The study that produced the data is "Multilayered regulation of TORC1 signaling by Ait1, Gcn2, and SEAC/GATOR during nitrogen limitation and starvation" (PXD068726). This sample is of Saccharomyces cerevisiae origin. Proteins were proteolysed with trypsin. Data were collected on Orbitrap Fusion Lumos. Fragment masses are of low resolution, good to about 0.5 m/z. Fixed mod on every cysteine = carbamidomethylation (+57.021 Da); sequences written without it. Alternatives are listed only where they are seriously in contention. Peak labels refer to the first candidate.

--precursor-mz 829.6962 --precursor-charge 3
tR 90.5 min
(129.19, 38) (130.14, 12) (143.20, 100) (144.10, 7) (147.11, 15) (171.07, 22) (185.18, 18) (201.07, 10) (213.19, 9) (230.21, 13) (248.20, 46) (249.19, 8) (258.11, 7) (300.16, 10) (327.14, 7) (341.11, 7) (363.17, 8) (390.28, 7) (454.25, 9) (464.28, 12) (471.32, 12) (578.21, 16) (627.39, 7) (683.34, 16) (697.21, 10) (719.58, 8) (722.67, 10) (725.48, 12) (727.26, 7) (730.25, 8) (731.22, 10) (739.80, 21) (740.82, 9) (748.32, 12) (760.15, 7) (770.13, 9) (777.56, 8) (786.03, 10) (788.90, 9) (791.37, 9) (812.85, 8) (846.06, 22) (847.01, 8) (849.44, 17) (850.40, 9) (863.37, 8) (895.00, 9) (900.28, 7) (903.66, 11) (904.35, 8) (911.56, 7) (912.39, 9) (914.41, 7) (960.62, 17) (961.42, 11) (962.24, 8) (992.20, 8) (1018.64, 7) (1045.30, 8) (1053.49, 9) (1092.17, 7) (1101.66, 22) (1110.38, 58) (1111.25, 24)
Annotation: y1 147.11, y2 248.20, y3 363.17, y4 464.28, y5 578.21, y7 748.32, y8 849.44, y13^2+ 739.80, y14^2+ 788.90, y15^2+ 846.06, y16^2+ 903.66, y17^2+ 960.62, y19^2+ 1101.66, b2 171.07, y1-H2O 129.19, y2-H2O 230.21, y20-H3PO4^2+ 1110.38, b9-H3PO4 912.39, a2 143.20, a3 258.11, y8 isotope 850.40
ID: GIDS[+79.9663]DNDNVIREDDTGINTDTK (very high, 99%)
Mods: phosphorylation on S4; Calculated monoisotopic mass: 2486.0446 Da; Explained intensity: 55%; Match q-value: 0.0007; Protein: Chromosomal passenger complex protein BIR1 (BIR1, P47134); Species: Saccharomyces cerevisiae; Neutral mass: 2486.067 Da; Order not shown by the fragments: G1-I2, S4-D5, I10-D14, G16-I17